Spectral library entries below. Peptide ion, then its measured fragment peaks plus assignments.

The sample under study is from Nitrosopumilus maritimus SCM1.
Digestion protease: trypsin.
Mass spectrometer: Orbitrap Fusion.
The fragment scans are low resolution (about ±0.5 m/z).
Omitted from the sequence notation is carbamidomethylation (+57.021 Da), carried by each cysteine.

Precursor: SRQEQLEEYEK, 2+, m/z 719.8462
{1000.48, 100%} "b8"
{1292.61, 56%} "b10"
{1163.59, 54%} "b9"
{147.11, 50%} "y1"
{871.49, 45%} "b7"
{136.07, 39%} "imm Y"
{1293.59, 39%} "b10 iso1"
{439.25, 39%} "y3"
{1001.49, 34%} "b8 iso1"
{711.37, 29%}
{276.16, 28%} "y2"
{258.14, 26%} "y2-H2O"
{1164.56, 23%} "b9 iso1"
{568.32, 22%} "y4"
{629.32, 22%} "b5"
{129.10, 22%} "y1-H2O"
{130.13, 20%}
{710.91, 19%} "parent-H2O^2+"
{742.43, 19%} "b6"
{702.37, 17%}
{501.31, 16%} "b4"
{1264.62, 15%} "a10"
{872.46, 14%} "b7 iso1"
{697.35, 13%} "y5"
{1135.53, 12%} "a9"
{500.76, 11%} "b8^2+"
{1265.58, 10%}
{810.45, 10%} "y6"
{972.49, 9%} "a8"
{293.12, 9%}
{240.19, 9%}
{1195.57, 9%} "y9"
{843.40, 8%}
{714.40, 8%} "a6"
{227.12, 8%} "b2-NH3"
{259.09, 8%}
{244.10, 7%} "b2"
{422.29, 7%} "y3-NH3"
{679.41, 7%} "y5-H2O"
{1310.63, 7%}
Assignment confidence: very high

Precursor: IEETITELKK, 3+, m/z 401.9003
{129.16, 100%} "y1-H2O"
{173.14, 87%}
{618.45, 66%} "y5"
{244.23, 58%}
{201.13, 57%}
{147.12, 51%} "y1"
{215.20, 50%} "a2"
{187.19, 42%}
{243.17, 41%} "b2"
{601.41, 38%}
{231.12, 37%}
{130.11, 36%}
{242.21, 29%}
{275.29, 26%} "y2"
{388.33, 23%} "y3"
{331.22, 22%}
{473.31, 22%} "b4"
{213.13, 22%}
{356.25, 22%}
{556.35, 21%}
{619.46, 21%} "y5 iso1"
{832.60, 20%} "y7"
{584.39, 20%}
{673.37, 19%}
{731.48, 19%} "y6"
{513.40, 18%}
{409.29, 16%}
{133.09, 16%}
{226.16, 15%}
{427.29, 15%}
{573.39, 15%}
{517.36, 15%} "y4"
{342.16, 15%}
{185.14, 15%}
{241.15, 15%}
{278.24, 14%} "y7^3+"
{588.31, 14%}
{344.22, 14%} "a3 or b6^2+"
{120.14, 13%}
{472.29, 13%} "y8-H2O^2+"
Assignment confidence: very high

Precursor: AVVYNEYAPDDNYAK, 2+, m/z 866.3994
{822.42, 100%} "y7"
{893.49, 51%} "y8"
{1056.54, 49%} "y9"
{171.06, 27%} "b2"
{270.21, 26%} "b3"
{1299.61, 26%} "y11"
{823.38, 22%} "y7 iso1"
{1185.52, 21%} "y10"
{1462.70, 19%} "y12"
{1057.52, 16%} "y9 iso1"
{495.27, 14%} "y4"
{407.28, 14%}
{1300.65, 14%} "y11 iso1"
{894.41, 14%} "y8 iso1"
{676.37, 12%} "b6"
{1463.72, 11%} "y12 iso1"
{659.35, 11%} "b6-NH3"
{610.30, 11%} "y5"
{143.12, 10%} "a2"
{136.08, 9%} "imm Y"
{925.52, 9%}
{225.25, 8%}
{530.31, 8%} "b5-NH3"
{278.14, 8%}
{805.42, 8%} "y7-NH3"
{235.19, 8%}
{631.33, 7%}
{577.24, 7%}
{377.24, 7%}
{1186.53, 6%} "y10 iso1"
{1456.67, 6%}
{478.24, 6%} "y4-NH3"
{263.12, 6%}
{560.24, 5%}
{513.36, 5%}
{244.09, 5%}
{641.33, 5%} "y11-H2O^2+"
{926.54, 5%}
{381.21, 5%} "y3"
{605.29, 5%}
Assignment confidence: very high